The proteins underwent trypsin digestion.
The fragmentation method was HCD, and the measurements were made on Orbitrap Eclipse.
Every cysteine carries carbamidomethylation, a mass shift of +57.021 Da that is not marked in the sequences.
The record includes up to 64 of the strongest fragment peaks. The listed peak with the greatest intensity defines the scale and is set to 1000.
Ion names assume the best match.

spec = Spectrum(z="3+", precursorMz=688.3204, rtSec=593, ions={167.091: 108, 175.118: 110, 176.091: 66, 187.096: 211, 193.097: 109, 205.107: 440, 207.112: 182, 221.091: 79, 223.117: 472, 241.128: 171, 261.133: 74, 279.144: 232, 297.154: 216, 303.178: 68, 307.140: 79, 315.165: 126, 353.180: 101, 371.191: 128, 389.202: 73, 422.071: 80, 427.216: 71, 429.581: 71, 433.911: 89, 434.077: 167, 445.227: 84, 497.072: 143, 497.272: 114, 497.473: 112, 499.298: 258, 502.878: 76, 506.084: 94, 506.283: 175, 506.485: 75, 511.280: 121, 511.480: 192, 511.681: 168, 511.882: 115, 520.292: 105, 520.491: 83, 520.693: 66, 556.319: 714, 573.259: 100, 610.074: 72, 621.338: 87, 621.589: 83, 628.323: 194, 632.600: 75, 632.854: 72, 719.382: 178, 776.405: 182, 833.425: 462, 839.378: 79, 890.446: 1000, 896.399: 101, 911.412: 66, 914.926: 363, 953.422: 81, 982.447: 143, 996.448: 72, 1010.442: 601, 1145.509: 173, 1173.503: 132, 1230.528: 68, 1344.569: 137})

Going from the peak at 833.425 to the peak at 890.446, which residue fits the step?
With a residue mass of 57.021, glycine (G) matches the gap of 57.021.

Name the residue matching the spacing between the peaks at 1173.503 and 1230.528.
The distance between the peaks is 57.025, which fits the residue mass of glycine (G), 57.021.

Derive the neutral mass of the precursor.
2061.939 Da; that is (m/z − 1.00728) times 3.

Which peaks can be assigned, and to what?
* 175.118 = y1
* 303.178 = y2
* 499.298 = y4
* 556.319 = y5
* 719.382 = y6
* 776.405 = y7
* 833.425 = y8
* 890.446 = y9
* 914.926 = y19^2
* 839.378 = b8
* 896.399 = b9
* 953.422 = b10
* 1010.442 = b11
* 1173.503 = b12
* 1230.528 = b13
* 1344.569 = b15
* 207.112 = a2
* 982.447 = a11
* 1145.509 = a12
* 193.097 = internal-YG-CO
* 221.091 = internal-YG

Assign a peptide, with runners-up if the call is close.
AYGNRGGYGGGYGGGYGPVQR [0.99]

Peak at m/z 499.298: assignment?
m/z 499.298 is identified as y4, representing the last 4 residues (PVQR), charge 1+.

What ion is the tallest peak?
Peak at m/z 890.446, assigned y9: the last 9 residues (GGGYGPVQR), charge 1+.

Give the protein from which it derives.
Chorion protein S15 (Cp15, P07185), residues 21 to 41.

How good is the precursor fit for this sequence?
The error is -0.6 ppm, given a calculated m/z of 688.3208.